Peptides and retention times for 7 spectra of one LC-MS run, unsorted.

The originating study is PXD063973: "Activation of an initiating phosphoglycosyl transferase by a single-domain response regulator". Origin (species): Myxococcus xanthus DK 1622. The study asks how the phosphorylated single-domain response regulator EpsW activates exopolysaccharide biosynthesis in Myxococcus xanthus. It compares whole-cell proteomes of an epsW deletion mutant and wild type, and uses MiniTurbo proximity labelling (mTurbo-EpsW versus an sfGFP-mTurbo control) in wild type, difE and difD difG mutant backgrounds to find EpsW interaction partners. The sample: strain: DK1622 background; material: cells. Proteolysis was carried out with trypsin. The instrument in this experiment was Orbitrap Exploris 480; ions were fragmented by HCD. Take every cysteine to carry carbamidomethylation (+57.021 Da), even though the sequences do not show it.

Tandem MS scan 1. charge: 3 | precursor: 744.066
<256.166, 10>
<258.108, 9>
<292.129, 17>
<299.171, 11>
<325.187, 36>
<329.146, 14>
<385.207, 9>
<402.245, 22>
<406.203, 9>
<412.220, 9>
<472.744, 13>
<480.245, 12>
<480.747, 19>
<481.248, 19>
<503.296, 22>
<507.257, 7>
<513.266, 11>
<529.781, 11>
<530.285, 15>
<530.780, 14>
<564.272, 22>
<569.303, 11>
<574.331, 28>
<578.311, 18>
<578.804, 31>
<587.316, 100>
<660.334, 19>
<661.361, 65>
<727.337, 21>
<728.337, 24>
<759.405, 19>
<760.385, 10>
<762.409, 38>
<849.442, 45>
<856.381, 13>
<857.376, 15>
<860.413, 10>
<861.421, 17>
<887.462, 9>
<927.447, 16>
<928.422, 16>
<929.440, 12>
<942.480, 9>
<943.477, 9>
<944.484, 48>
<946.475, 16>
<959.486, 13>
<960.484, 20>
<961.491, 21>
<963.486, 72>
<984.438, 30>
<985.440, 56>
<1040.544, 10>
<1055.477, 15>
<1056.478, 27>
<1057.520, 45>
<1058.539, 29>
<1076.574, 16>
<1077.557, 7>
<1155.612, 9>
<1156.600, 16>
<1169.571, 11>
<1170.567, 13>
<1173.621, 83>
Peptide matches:
* ALAEQFVQGLPLNSTSATGAVR [99%]
Fragment annotation:
- b3, 256.166
- EQ internal, 258.108
- QGL internal, 299.171
- PLN internal, 325.187
- AEQ internal, 329.146
- b4, 385.207
- y4, 402.245
- PLNS internal, 412.220
- y5, 503.296
- b5, 513.266
- y11-H2O++, 529.781
- y11-H2O++ iso1, 530.285
- y6, 574.331
- y12-H2O++, 578.311
- y12-NH3++, 578.804
- y12++, 587.316
- b6, 660.334
- y7, 661.361
- b7, 759.405
- y8, 762.409
- y9, 849.442
- b8, 887.462
- b9-NH3, 927.447
- b9, 944.484
- y10, 963.486
- b10-NH3, 1040.544
- y11, 1076.574
- y12-H2O, 1155.612
- y12-NH3, 1156.600
- y12, 1173.621
Likely also present: YQAEGTPLVVLAGAEYGTGSSR/3 at m/z 742.70, with b2 292.129, y4 406.203, y6 564.272, y7 727.337, y8 856.381, b8 860.413, b9 959.486, y10 984.438, y11 1055.477
Eluted at 31.7 min

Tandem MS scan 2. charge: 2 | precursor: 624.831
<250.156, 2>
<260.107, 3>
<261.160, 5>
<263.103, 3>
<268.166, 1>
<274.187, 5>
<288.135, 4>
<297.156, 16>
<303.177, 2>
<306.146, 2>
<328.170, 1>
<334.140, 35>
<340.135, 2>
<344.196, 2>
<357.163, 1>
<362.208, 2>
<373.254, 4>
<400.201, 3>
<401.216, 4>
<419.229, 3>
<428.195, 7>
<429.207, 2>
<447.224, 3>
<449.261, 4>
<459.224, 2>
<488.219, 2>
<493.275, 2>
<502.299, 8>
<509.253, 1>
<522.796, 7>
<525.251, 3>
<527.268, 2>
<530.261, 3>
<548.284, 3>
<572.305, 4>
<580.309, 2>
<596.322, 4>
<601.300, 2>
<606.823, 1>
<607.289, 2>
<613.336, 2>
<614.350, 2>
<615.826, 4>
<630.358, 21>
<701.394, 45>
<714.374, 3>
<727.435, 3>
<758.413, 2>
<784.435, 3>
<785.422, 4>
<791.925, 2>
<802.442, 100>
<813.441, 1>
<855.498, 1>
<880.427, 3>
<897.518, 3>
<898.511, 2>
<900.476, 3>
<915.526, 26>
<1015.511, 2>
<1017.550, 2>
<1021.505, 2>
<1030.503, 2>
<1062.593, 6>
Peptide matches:
* ADFLTAQEVVR [99%]
Fragment annotation:
- FL internal, 261.160
- DF internal, 263.103
- y2, 274.187
- a3, 306.146
- b3, 334.140
- FLT-H2O internal, 344.196
- FLT internal, 362.208
- y3, 373.254
- a4, 419.229
- b4, 447.224
- y8-H2O++, 449.261
- y4, 502.299
- y9-H2O++, 522.796
- b5-H2O, 530.261
- y10-H2O++, 580.309
- b6-H2O, 601.300
- y5-NH3, 613.336
- p-H2O++, 615.826
- y5, 630.358
- y6, 701.394
- y7-H2O, 784.435
- y7-NH3, 785.422
- y7, 802.442
- y8-H2O, 897.518
- y8, 915.526
- y9, 1062.593
Likely also present: VTKADVVAALEGGEKNVVAAPAEQK/4 at m/z 624.34, with y5 572.305, b6 614.350, y7 714.374, y8 813.441, b9 855.498
Eluted at 25.0 min

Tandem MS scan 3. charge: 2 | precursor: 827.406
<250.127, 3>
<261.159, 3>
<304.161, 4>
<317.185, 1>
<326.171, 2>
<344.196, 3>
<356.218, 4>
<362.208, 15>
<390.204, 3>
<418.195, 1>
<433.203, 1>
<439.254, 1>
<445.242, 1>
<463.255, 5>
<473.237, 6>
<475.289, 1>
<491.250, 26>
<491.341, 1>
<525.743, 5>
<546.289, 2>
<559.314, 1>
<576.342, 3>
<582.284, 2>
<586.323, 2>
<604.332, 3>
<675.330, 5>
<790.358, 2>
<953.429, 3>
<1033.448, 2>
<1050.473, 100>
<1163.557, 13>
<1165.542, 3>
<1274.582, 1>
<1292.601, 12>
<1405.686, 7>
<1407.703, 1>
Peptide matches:
* TFLEIPYDELEER [99%]
Fragment annotation:
- FL internal, 261.159
- y2, 304.161
- b3-H2O, 344.196
- LEI internal, 356.218
- b3, 362.208
- FLE internal, 390.204
- y3, 433.203
- a4, 463.255
- b4-H2O, 473.237
- b4, 491.250
- y8++, 525.743
- y4, 546.289
- a5, 576.342
- y9++, 582.284
- b5-H2O, 586.323
- b5, 604.332
- y5, 675.330
- y6, 790.358
- y7, 953.429
- y8-NH3, 1033.448
- y8, 1050.473
- y9, 1163.557
- y10-H2O, 1274.582
- y10, 1292.601
- y11, 1405.686
Eluted at 33.2 min

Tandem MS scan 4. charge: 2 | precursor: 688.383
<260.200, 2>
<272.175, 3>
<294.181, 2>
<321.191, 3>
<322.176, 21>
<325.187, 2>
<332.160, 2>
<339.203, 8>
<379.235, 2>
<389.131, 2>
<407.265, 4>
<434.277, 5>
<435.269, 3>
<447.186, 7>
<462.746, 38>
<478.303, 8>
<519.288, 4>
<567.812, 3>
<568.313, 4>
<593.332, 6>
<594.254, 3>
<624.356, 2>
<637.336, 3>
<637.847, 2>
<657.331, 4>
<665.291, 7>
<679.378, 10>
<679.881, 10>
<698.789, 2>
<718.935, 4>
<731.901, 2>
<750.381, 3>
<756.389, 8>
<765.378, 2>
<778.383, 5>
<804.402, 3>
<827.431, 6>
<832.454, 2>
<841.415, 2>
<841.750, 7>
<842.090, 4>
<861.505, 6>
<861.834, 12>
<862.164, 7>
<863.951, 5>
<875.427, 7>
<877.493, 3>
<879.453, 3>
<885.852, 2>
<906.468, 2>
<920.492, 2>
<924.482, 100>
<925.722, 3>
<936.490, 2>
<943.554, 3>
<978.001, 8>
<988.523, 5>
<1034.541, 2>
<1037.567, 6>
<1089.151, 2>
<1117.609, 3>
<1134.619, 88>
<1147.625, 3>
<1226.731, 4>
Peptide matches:
* QLPLPAYDFALK [99%]
Fragment annotation:
- y2, 260.200
- b3-H2O, 321.191
- b3-NH3, 322.176
- PAY internal, 332.160
- b3, 339.203
- PLPA internal, 379.235
- b4-H2O, 434.277
- PAYD internal, 447.186
- y8++, 462.746
- y4, 478.303
- y9++, 519.288
- y10++, 567.812
- y10++ iso1, 568.313
- y5, 593.332
- PAYDF internal, 594.254
- y11++, 624.356
- PAYDFA internal, 665.291
- p-H2O++, 679.378
- p-H2O++ iso1, 679.881
- y6, 756.389
- y7, 827.431
- y8-H2O, 906.468
- y8, 924.482
- y9, 1037.567
- y10, 1134.619
Eluted at 33.9 min

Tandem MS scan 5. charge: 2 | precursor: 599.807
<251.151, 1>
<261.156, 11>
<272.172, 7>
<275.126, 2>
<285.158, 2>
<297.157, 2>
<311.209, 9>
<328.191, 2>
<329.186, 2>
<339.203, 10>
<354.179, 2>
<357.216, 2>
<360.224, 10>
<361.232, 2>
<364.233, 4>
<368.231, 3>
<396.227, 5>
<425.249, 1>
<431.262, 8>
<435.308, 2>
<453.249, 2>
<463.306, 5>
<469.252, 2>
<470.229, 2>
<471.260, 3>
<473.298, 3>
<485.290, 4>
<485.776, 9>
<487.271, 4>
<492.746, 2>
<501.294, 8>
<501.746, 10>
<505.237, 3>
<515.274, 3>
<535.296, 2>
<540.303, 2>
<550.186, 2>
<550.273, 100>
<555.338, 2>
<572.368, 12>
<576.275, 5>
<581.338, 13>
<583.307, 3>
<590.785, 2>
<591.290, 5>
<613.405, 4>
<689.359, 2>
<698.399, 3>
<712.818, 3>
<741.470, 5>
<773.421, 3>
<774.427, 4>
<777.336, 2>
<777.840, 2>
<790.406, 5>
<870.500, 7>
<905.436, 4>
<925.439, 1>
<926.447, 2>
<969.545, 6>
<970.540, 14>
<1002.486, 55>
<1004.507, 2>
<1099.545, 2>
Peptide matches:
* VPPDTLASQDR [99%]
Fragment annotation:
- y9-H2O++, 492.746
- y9++, 501.746
- y4, 505.237
- y10++, 550.273
- y5, 576.275
- p-NH3++, 591.290
- y6, 689.359
- y7, 790.406
- y8, 905.436
- y9, 1002.486
- y10, 1099.545
Eluted at 13.7 min

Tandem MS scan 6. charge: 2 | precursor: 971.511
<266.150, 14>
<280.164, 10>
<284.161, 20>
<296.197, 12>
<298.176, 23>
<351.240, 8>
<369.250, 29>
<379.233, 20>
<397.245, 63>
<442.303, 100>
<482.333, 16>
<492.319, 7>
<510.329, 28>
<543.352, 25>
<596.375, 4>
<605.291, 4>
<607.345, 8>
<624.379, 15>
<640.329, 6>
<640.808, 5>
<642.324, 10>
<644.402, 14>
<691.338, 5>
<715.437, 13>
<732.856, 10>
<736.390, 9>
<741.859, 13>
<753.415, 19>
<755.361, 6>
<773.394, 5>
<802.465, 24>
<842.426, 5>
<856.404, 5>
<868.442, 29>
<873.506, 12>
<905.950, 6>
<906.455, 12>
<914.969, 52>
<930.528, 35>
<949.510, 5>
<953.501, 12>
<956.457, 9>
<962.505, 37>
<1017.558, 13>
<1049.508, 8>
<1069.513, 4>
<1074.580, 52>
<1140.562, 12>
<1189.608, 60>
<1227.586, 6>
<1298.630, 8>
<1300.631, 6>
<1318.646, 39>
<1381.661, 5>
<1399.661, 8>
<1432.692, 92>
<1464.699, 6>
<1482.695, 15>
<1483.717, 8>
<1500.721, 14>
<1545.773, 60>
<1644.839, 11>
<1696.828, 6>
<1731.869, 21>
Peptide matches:
* LPSVLNEDGSGASATTPVVK [99%]
Fragment annotation:
- PSV-H2O internal, 266.150
- b3-H2O, 280.164
- PSV internal, 284.161
- PVV internal, 296.197
- b3, 298.176
- a4, 369.250
- b4-H2O, 379.233
- b4, 397.245
- y4, 442.303
- a5, 482.333
- b5-H2O, 492.319
- b5, 510.329
- y5, 543.352
- a6, 596.375
- b6-NH3, 607.345
- b6, 624.379
- PSVLNE internal, 640.329
- y6, 644.402
- y7, 715.437
- b7-NH3, 736.390
- b7, 753.415
- y16++, 773.394
- y8, 802.465
- b8, 868.442
- y9, 873.506
- y19-NH3++, 906.455
- y19++, 914.969
- y10, 930.528
- p-H2O++, 962.505
- y11, 1017.558
- b11, 1069.513
- y12, 1074.580
- b12, 1140.562
- y13, 1189.608
- b13, 1227.586
- b14, 1298.630
- y14-H2O, 1300.631
- y14, 1318.646
- b15-H2O, 1381.661
- b15, 1399.661
- y15, 1432.692
- b16-H2O, 1482.695
- b16, 1500.721
- y16, 1545.773
- y17, 1644.839
- b18, 1696.828
- y18, 1731.869
Eluted at 24.4 min

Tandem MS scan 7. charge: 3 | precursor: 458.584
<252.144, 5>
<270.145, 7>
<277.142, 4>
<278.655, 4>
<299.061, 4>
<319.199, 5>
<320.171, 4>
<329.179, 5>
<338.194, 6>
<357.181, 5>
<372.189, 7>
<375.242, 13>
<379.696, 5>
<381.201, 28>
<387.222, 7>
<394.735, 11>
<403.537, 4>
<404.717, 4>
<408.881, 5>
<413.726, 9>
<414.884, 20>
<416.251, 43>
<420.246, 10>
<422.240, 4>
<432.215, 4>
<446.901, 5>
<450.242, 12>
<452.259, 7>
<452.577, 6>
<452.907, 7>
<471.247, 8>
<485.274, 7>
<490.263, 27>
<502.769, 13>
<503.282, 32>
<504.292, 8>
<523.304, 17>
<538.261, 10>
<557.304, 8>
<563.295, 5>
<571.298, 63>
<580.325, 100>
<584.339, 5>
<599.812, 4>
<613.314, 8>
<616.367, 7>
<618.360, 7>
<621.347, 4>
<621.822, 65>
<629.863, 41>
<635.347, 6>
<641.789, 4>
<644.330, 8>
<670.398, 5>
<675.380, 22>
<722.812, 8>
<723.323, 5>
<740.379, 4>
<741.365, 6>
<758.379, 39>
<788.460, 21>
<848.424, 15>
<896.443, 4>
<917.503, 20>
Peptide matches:
* TIRGESNLSPATK [99%]
Fragment annotation:
- y5++, 252.144
- PAT internal, 270.145
- y3, 319.199
- b7++, 379.696
- y4, 416.251
- p-H2O+++, 452.577
- p-NH3+++, 452.907
- y5-H2O, 485.274
- y5, 503.282
- b5, 557.304
- y11-H2O++, 571.298
- y6, 616.367
- b6, 644.330
- b7, 758.379
Likely also present: LVNKELGKDVTR/3 at m/z 457.94, with y4 490.263, b5 584.339, y5 618.360, y6 675.380, y7 788.460, y8 917.503
Eluted at 11.2 min